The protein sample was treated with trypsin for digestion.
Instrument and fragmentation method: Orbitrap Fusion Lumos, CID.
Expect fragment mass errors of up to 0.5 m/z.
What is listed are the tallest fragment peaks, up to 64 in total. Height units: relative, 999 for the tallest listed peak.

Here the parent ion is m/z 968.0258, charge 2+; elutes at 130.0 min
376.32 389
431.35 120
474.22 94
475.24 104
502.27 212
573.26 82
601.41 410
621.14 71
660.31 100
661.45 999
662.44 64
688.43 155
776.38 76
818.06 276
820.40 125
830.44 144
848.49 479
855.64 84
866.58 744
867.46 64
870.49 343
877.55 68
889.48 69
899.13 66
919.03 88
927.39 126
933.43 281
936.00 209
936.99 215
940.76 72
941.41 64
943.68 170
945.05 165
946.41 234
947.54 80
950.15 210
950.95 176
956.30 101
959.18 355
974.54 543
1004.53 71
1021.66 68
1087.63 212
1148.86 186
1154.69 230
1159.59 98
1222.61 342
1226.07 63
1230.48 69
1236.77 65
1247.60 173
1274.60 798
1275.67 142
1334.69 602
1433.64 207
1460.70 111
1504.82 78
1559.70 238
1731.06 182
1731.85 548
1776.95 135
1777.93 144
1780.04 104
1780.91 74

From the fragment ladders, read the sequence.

A neutral mass of 1934.037 Da follows from the precursor at m/z 968.0258 with charge 2+.

y ions, from the C-terminus, starting at water plus a proton (19.018):
y1 376.32: +357.30 = K(+229.16)
y2 475.24: +98.92 = V
y3 661.45: +186.21 = W
y4 776.38: +114.93 = D
y5 877.55: +101.17 = T
y6 974.54: +96.99 = P
y7 1087.63: +113.09 = L/I
y8 1247.60: +159.97 = C(+57.02)
y9 1334.69: +87.09 = S
y10 1433.64: +98.95 = V
y11 1504.82: +71.18 = A
End of the y ladder to MH+: 430.22 = a gap, perhaps N + S, after taking off the terminal +229.16

Reading the b ions from the N-terminus, with a proton (1.007) as the start:
b2 431.35: +430.34 = a gap, perhaps N + S, after taking off the terminal +229.16
b3 502.27: +70.92 = A
b4 601.41: +99.14 = V
b5 688.43: +87.02 = S
b6 848.49: +160.06 = C(+57.02)
b ion 1159.59: +311.10 = unidentified residues
b ion 1274.60: +115.01 = D
b ion 1460.70: +186.10 = W
b ion 1559.70: +99.00 = V
The last b ion falls 357.33 short of MH+ minus water, which corresponds to K(+229.16)

Together the steps give <430.34>AVSC[+57.0215]LPTDWVK[+229.1629], with each open stretch written as its mass. L = Leu or Ile.

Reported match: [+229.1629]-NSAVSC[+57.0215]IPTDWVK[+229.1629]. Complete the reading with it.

- [+229.1629]-NS: calculated 430.238, observed 430.34
Its calculated mass is 1934.034 Da, and the precursor gives 1934.037.

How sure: near certain
Ion assignments: y3 = 661.45; b10 = 1274.60; y9 = 1334.69; y6 = 974.54; b6 = 848.49; b4 = 601.41; y1 = 376.32; prec-H2O^2 = 959.18; b12 = 1559.70; b3 = 502.27; y7 = 1087.63; y10 = 1433.64; y8 = 1247.60; b5 = 688.43; b6-H2O = 830.44; b10 iso1 = 1275.67; a6 = 820.40; b2 = 431.35; b11 = 1460.70; y2 = 475.24; a5 = 660.31; b9 = 1159.59; a3 = 474.22; a4 = 573.26; y11 = 1504.82; y4 = 776.38; y5 = 877.55; y3 iso1 = 662.44